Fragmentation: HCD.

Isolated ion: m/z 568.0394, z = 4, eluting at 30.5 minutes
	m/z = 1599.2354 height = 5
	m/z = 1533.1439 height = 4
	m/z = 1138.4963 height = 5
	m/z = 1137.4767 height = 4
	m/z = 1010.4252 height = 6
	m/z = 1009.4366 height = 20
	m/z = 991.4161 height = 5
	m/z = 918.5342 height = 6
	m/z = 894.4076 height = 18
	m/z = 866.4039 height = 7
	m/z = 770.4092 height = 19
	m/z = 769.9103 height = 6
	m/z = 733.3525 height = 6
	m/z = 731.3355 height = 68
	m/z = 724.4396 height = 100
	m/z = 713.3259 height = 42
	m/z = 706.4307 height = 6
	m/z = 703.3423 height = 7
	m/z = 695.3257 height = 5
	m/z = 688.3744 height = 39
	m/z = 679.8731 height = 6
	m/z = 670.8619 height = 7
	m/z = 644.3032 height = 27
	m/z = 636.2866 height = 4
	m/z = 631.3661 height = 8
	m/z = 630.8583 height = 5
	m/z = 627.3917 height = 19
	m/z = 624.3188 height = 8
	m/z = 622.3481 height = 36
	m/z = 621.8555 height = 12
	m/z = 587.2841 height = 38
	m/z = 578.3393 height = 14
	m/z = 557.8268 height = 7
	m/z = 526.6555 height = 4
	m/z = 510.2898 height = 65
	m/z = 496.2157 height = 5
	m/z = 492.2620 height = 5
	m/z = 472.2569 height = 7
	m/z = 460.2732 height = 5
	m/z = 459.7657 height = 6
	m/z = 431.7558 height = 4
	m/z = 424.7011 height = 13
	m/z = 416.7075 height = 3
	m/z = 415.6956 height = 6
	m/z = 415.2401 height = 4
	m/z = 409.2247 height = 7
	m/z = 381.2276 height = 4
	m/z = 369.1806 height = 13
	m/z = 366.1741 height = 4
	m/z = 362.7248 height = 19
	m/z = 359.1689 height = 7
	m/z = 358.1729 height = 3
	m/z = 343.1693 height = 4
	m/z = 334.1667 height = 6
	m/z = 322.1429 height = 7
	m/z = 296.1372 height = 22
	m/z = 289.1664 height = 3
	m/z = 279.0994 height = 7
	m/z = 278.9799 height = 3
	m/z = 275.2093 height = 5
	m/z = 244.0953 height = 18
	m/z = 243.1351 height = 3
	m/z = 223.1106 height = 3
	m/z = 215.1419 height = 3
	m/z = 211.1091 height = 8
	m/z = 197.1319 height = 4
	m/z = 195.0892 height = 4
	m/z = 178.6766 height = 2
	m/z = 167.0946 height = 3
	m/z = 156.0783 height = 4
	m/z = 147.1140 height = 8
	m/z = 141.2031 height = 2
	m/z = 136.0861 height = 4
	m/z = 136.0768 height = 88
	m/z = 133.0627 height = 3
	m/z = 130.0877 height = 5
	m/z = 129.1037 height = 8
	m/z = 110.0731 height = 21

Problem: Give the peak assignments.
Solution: 147.1140 (y1), 275.2093 (y2), 627.3917 (y6), 724.4396 (y7), 362.7248 (y7 2+), 918.5342 (y9), 459.7657 (y9 2+), 510.2898 (y10 2+), 630.8583 (y12 2+), 688.3744 (y13 2+), 769.9103 (y14 2+), 359.1689 (b3), 472.2569 (b4), 587.2841 (b5), 644.3032 (b6), 731.3355 (b7), 366.1741 (b7 2+), 894.4076 (b8), 1009.4366 (b9), 1137.4767 (b10), 129.1037 (y1-H2O), 130.0877 (y1-NH3), 706.4307 (y7-H2O), 557.8268 (y11-H2O 2+), 621.8555 (y12-H2O 2+), 622.3481 (y12-NH3 2+), 679.8731 (y13-NH3 2+), 713.3259 (b7-H2O), 991.4161 (b9-H2O), 496.2157 (b9-H2O 2+), 703.3423 (a7), 866.4039 (a8), 167.0946 (internal-GH-CO), 195.0892 (internal-GH), 197.1319 (internal-LT-H2O), 215.1419 (internal-LT), 244.0953 (internal-DQ), 279.0994 (internal-YD), 296.1372 (internal-TGH), 409.2247 (internal-LTGH), 110.0731 (imm H), 136.0768 (imm Y)

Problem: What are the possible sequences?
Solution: SRDLDGSYDQLTGHPPGPTKK, 0.99